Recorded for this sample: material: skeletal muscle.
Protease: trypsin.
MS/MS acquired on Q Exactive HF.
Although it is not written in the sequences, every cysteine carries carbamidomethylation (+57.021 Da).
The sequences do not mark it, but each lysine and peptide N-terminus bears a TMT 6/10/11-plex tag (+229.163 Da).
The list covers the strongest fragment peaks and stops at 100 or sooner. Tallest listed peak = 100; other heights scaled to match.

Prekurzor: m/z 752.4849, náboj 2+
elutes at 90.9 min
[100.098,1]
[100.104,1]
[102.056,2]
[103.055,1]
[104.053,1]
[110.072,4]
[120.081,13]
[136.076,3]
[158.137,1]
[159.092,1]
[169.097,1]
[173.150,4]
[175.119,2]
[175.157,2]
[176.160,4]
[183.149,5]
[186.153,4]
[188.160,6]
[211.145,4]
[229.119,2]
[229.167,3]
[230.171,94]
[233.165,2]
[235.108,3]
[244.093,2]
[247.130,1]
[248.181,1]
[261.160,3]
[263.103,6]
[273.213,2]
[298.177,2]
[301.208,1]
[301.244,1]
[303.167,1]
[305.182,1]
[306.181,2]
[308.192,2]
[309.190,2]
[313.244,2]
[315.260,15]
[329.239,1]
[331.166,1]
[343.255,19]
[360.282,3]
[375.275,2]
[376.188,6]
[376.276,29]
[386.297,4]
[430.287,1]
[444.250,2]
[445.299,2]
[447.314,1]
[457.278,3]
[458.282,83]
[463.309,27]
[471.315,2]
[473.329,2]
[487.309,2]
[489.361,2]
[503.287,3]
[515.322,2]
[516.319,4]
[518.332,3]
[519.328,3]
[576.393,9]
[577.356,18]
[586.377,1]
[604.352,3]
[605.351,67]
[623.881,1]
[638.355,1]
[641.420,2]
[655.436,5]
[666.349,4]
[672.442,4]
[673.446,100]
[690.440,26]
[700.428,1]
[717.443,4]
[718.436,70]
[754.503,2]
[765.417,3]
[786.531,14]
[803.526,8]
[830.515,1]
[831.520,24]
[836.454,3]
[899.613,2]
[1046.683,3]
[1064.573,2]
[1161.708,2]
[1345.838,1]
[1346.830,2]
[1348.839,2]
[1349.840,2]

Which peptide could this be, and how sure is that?
LDFLIPLSK (confident)

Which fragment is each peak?
120.081: imm F
183.149: internal IP-CO
211.145: internal IP
230.171: intact tag
233.165: internal FL-CO
235.108: internal DF-CO
261.160: internal FL
263.103: internal DF
298.177: internal PLS
315.260: a1
343.255: b1
376.188: internal DFL
376.276: y1
430.287: a2
445.299: y2-H2O
458.282: b2
463.309: y2
576.393: y3
577.356: a3
605.351: b3
655.436: y4-H2O
673.446: y4
690.440: a4
700.428: b4-H2O
718.436: b4
786.531: y5
803.526: a5
831.520: b5
899.613: y6
1046.683: y7
1161.708: y8

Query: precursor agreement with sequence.
The deviation from the calculated m/z of 752.4812 is +5.0 ppm.

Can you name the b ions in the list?
b1, b2, b3, b4 and b5.